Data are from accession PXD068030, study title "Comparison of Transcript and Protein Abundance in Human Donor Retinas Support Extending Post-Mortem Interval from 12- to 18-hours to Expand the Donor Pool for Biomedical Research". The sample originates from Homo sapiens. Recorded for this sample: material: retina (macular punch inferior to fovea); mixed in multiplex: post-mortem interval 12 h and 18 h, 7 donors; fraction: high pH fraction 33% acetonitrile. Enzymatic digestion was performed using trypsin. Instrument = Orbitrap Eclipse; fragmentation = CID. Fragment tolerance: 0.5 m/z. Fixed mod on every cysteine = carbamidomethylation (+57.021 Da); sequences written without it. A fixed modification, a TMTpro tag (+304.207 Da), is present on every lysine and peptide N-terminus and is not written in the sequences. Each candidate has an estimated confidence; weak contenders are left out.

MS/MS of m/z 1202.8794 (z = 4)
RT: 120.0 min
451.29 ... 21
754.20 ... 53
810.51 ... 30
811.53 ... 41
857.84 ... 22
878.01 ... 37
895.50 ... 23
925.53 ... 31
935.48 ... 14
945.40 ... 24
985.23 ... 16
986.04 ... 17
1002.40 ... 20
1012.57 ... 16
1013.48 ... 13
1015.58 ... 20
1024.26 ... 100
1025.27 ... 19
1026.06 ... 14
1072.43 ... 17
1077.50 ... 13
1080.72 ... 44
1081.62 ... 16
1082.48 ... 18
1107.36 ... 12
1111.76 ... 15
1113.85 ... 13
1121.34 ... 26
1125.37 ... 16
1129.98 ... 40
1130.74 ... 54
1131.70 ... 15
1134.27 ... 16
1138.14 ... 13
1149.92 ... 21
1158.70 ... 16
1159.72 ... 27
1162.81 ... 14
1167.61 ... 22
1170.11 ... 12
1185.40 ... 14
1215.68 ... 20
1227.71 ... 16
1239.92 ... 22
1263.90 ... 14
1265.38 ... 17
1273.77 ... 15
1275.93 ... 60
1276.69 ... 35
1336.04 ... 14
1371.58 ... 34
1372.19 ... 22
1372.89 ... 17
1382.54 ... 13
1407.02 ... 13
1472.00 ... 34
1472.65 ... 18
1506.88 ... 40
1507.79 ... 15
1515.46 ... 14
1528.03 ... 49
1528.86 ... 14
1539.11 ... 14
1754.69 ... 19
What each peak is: 451.29 y1; 810.51 y4; 925.53 y5; 1012.57 y6; 1113.85 y7; 1227.71 y9; 1754.69 y14; 878.01 y14(2+); 1134.27 y19(2+); 1275.93 y22(2+); 1080.72 b15(2+); 1336.04 b20(2+); 1371.58 b21(2+); 1407.02 b22(2+); 1528.03 b24(2+); 1372.89 y24-18(2+); 1024.26 b14(2+) or b6; 1013.48 y6 13C
Proposed sequence: LQYSLDYDFQNNQLLVGIIQAAELPALDMGGTSDPYVK, fairly high
Mods: only the fixed ones | Calculated mass: 4807.4916 Da | Explained intensity: 36% | Bonds covered: 13 of 37 | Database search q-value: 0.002 | Protein match: Synaptotagmin-1 (SYT1, P21579) | Residues: 146-183 | Measured neutral mass: 4807.488 Da